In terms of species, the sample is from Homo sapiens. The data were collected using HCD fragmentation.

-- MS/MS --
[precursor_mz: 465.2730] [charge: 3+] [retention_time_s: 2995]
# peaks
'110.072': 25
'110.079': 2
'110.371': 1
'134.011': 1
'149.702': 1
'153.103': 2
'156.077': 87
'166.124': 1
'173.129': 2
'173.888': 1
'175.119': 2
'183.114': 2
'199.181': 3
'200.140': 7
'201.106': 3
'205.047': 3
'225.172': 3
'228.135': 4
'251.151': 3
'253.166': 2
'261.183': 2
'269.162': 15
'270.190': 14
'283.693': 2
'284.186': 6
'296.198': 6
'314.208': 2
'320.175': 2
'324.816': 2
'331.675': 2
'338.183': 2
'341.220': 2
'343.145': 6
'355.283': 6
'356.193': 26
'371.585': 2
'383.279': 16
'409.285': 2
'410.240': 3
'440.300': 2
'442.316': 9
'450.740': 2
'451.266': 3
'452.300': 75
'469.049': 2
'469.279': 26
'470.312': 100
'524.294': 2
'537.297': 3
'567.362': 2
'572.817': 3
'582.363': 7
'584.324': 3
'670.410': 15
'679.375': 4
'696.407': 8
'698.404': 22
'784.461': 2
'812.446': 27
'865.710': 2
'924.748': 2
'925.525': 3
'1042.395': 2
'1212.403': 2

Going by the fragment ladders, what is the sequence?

Charge 3+ and m/z 465.2730 put the neutral mass of the precursor at 1392.797 Da.

Stepping through the y ions from the C-terminus, beginning from water plus a proton (19.018):
y1 156.077: +137.059 = H
y2 269.162: +113.085 = L/I
y3 356.193: +87.031 = S
y4 469.279: +113.086 = L/I
y5 582.363: +113.084 = L/I
y6 696.407: +114.044 = N
Remaining mass between the last y ion and MH+: 697.40 = an unread stretch

Stepping through the b ions from the N-terminus, beginning from a proton (1.007):
b2 270.190: +269.183 = possibly L/I + R
b3 383.279: +113.089 = L/I
b4 470.312: +87.033 = S
b5 567.362: +97.050 = P
b6 698.404: +131.042 = M
b7 812.446: +114.042 = N
b8 925.525: +113.079 = L/I

Sequence with mass gaps: [269.183 Da]LSPMNLLSLH. I and L are not distinguished.

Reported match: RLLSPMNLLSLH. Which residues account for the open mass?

269.183 = RL (calculated 269.185)
Its calculated mass is 1392.791 Da, and the precursor gives 1392.797.

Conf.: secure, 99%
Annotation: H immonium (110.072) | y1 (156.077) | int. NL-28 (200.140) | int. NL (228.135) | y2-18 (251.151) | b2-17 (253.166) | y2 (269.162) | b2 (270.190) | b5(2+) (284.186) | int. LLS-18 (296.198) | int. LLS (314.208) | y3-18 (338.183) | int. NLL (341.220) | int. PMN (343.145) | a3 (355.283) | y3 (356.193) | b3 (383.279) | a4 (442.316) | y4-18 (451.266) | b4-18 (452.300) | y4 (469.279) | b4 (470.312) | b5 (567.362) | y5 (582.363) | a6 (670.410) | y6-17 (679.375) | y6 (696.407) | b6 (698.404) | b7 (812.446) | b8 (925.525)